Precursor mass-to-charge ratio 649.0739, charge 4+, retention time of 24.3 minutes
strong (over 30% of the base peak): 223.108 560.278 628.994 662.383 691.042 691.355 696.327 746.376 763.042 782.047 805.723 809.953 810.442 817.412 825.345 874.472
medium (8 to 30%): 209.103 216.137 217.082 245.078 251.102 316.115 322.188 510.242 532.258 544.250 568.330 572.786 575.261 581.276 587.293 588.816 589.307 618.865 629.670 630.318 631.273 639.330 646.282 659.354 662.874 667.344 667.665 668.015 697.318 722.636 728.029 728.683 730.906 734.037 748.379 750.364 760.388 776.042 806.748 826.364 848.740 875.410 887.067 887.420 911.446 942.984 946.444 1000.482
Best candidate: AHLQDVNRELTNQQEASVERQQ (0.99)
Modifications: none; Matched intensity: 19%; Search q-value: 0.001; Species: Homo sapiens
Peak identities: y(6)+ = 746.376, y(7)+ = 817.412, y(4)+ = 560.278, b(2)+ = 209.103, y(8)+ = 946.444, b(13)++ = 760.388, b(10)++ = 588.816, b(11)++ = 639.330, b(11)-H2O++ = 630.318, y(5)+ = 659.354, b(9)++ = 532.258, b(3)+ = 322.188

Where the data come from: Sample source (organism): Homo sapiens. Sample details: material: blood serum; clinical group: healthy; extract: endogenous peptides (below 10 kDa ultrafiltrate, C18 desalted). Prep note: protease digestion skipped. Spectrometer: Q Exactive HF.